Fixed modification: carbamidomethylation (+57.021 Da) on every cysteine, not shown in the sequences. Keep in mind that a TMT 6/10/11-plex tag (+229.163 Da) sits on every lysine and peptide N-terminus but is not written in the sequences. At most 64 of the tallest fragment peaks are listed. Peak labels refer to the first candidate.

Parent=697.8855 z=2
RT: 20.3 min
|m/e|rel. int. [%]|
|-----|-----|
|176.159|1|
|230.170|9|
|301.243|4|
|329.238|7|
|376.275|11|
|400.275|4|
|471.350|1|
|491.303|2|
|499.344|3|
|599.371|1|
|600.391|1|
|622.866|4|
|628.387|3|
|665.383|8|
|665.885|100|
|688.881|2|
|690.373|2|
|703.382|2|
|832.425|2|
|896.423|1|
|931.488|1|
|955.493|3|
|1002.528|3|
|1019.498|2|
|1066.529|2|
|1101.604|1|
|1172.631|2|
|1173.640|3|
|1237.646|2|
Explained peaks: {"y1": 376.275, "y2": 491.303, "y5": 896.423, "y7": 1066.529, "b1": 329.238, "b2": 400.275, "b3": 499.344, "b4": 628.387, "b7": 1019.498, "y4-CH4SO": 703.382, "y5-CH4SO": 832.425, "y6-CH4SO": 931.488, "y7-CH4SO": 1002.528, "b7-CH4SO": 955.493, "a1": 301.243, "a3": 471.350, "a4": 600.391, "precursor-CH4SO^2": 665.885, "precursor-H2O^2": 688.881, "intact tag": 230.170}
Call: VAVEM(ox)EDK
Match confidence: 0.99
Chemical formula: C54[13C]8H105N11[15N]2O20S | Calculated monoisotopic mass: 1393.7529 Da | Error: +2.6 ppm | Explained intensity: 87% | Cleavages seen: 6 of 7 | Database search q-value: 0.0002 | Species: Oceanidesulfovibrio marinus | Residues whose order the peaks leave open: M5-E6

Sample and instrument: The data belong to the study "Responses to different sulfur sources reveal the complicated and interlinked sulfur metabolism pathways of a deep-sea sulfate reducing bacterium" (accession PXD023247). Sample: Oceanidesulfovibrio marinus. Sample conditions: run type: fraction series; strain: CS1; material: cells. The proteins had been digested by trypsin. Acquisition: HCD on Q Exactive Plus.